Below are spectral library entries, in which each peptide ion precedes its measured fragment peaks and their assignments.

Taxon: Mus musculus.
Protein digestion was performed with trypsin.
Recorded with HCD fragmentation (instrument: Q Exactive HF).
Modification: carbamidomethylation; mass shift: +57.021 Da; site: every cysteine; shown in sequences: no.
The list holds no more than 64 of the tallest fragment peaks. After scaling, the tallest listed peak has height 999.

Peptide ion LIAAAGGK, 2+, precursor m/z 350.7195
120.081	395
129.066	26 (int(AG))
129.102	855 (y1-H2O)
130.086	352 (y1-NH3)
131.082	28
136.075	136
136.087	93
141.103	28
143.081	145 (int(AA))
143.117	32
147.113	346 (y1)
155.082	36
157.133	44 (int(IA-CO))
158.092	58
166.061	59
169.097	110
172.115	32
173.132	122
175.119	397
177.102	34
183.114	27
185.128	59 (int(IA))
186.123	128 (y2-H2O)
187.090	25
187.107	47 (y2-NH3)
192.076	53
199.180	999 (a2)
200.103	27 (int(AAG))
201.123	34
204.134	447 (y2)
209.104	48
211.145	31
216.097	101
217.137	52
222.414	100
223.155	33
225.097	34
226.118	44
227.174	107 (b2)
229.131	34
251.149	40
257.125	43 (int(AAGG))
258.143	50
261.155	636 (y3)
262.155	38
270.191	26
271.138	39 (int(AAAG))
283.138	27
288.202	87
300.165	28
304.960	36
328.162	44
332.191	602 (y4)
375.235	147
386.212	36
403.227	284 (y5)
443.255	31
456.257	35
474.266	910 (y6)
507.224	30
512.294	56
587.353	187 (y7)
588.328	38
656.285	36
Match confidence: 0.99

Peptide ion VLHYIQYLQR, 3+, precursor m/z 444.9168
120.081	190
129.102	90
130.086	36
131.117	32
136.075	577 (immonium Y)
141.102	31
147.112	46
149.044	90
155.081	48
158.092	63 (y1-NH3)
166.060	62
167.055	189
175.118	311 (y1)
183.112	45
183.149	31
185.164	135 (a2)
213.159	98 (b2)
217.133	33
223.063	31
223.155	45 (int(LH-CO))
225.042	71
231.169	51
234.123	67
242.149	62 (int(IQ))
247.107	40
249.158	85
251.149	203 (int(LH))
252.097	34
268.138	52
269.122	57
273.134	83 (int(HY-CO))
285.165	33 (y2-H2O)
286.150	171 (y2-NH3)
299.688	137
301.128	125 (int(HY))
303.176	341 (y2)
332.204	54 (b3-H2O)
341.017	62
342.996	65
350.217	422 (b3)
359.027	999
381.221	34
386.216	40
395.232	41
396.200	48
399.233	34 (y3-NH3)
414.212	144 (int(LHY))
416.260	369 (y3)
429.083	35
442.205	39
485.285	79 (a4)
499.299	50
513.279	186 (b4)
522.300	44
579.322	390 (y4)
626.366	85 (b5)
644.400	54
690.354	162 (y5-NH3)
692.411	76
707.378	59 (y5)
754.420	33 (b6)
820.462	38 (y6)
966.494	62 (y7-NH3)
983.531	54 (y7)
Match confidence: 0.99

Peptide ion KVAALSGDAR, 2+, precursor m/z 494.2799
120.081	100
126.091	68
129.066	75
129.102	999
129.112	27 (immonium R)
130.086	138
136.075	72
141.066	20
143.118	134
147.112	157
155.117	33
158.092	34 (y1-NH3)
171.112	33
175.118	342 (y1)
183.148	111
186.087	130
195.087	62
197.127	24
200.175	28 (a2)
210.159	32 (b2-H2O)
211.142	24 (b2-NH3)
214.154	29
223.065	18
223.088	64
228.169	33 (b2)
229.128	29 (y2-NH3)
234.143	20
235.081	25
237.122	19
240.135	21 (int(LSG-H2O))
242.149	59 (int(VAA))
244.164	20
246.155	519 (y2)
246.179	21
249.122	20
251.150	24
253.090	78
258.145	23 (int(LSG))
271.176	65
282.180	23 (b3-NH3)
284.134	74
295.127	28
312.644	67
316.133	32
327.121	20
344.643	26
366.177	22
373.172	22 (int(LSGD))
397.701	23
401.178	20 (y4-NH3)
430.203	192
444.204	27
505.235	92 (y5)
567.260	80
618.316	123 (y6)
619.311	19
624.283	229
631.256	23
688.284	98
689.366	113
690.355	19
746.430	24
760.391	584 (y8)
859.458	205 (y9)
Match confidence: 0.99

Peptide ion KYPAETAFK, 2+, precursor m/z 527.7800
120.081	170 (immonium F)
127.086	22
129.065	26
129.102	999 (y1-H2O)
130.086	146 (y1-NH3)
133.043	26
136.075	258 (immonium Y)
141.102	48
147.112	185 (y1)
155.081	66
158.092	48
169.097	59
170.092	24
171.112	53
175.119	185
181.060	27
186.122	21
196.144	28
197.128	21
198.087	48
199.070	22
204.134	23
216.097	21
222.540	61
225.096	23
226.082	46
240.132	46
244.165	186
247.144	97
255.144	70
257.159	23
258.143	58
272.170	21
274.153	42 (b2-H2O)
275.171	19
292.164	24 (b2)
294.180	59 (y2)
298.139	120 (int(PAE))
304.968	21
341.090	66
345.222	24
365.214	22 (y3)
382.201	70 (y7++)
388.117	67
399.183	20 (int(PAET))
416.258	81
452.212	66
466.264	61 (y4)
470.222	62 (int(PAETA))
499.263	24
515.326	71
518.256	27
518.776	23 (prec-H2O++)
556.316	48
617.290	22 (int(PAETAF))
666.340	56 (y6)
678.385	48
681.333	101
713.407	60
763.395	298 (y7)
801.405	20
810.446	28
838.420	22
926.461	46 (y8)
Match confidence: 0.99

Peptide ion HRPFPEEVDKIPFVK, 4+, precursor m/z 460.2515
120.081	606 (immonium F)
129.102	999 (y1-H2O)
130.086	393 (y1-NH3)
136.075	186
147.112	582 (y1)
157.133	71
159.092	59
166.086	63
175.119	188
183.112	59
185.164	93
199.107	82 (int(PE-CO))
199.180	86
201.123	78
203.118	124
215.138	59
217.133	307 (int(PF-CO))
223.155	233
226.118	234
227.101	146 (int(PE))
228.133	75
233.164	58
234.144	135
244.128	132 (int(DK))
245.128	542 (int(PF))
245.654	129 (y4++)
246.180	253 (y2)
251.149	166
255.649	150
269.647	99 (b4++)
277.141	135 (b2-NH3)
282.150	56
288.202	56
294.167	234 (b2)
313.187	81
318.175	78 (b5++)
331.197	389
341.217	80
344.196	156 (int(PFV))
347.181	75
356.145	76 (int(PEE))
365.191	72
368.697	67
382.695	145 (b6++)
393.249	143 (y3)
419.704	57
433.219	64
442.229	113
447.215	278 (b7++)
478.277	301
490.301	472 (y4)
510.292	62 (a4)
538.287	211 (b4)
554.259	110 (b9++)
563.366	58
570.244	59
591.360	129
603.385	59 (y5)
640.214	93
694.352	90
764.386	85 (b6)
893.420	244 (b7)
992.487	69 (b8)
1107.518	168 (b9)
Match confidence: 0.99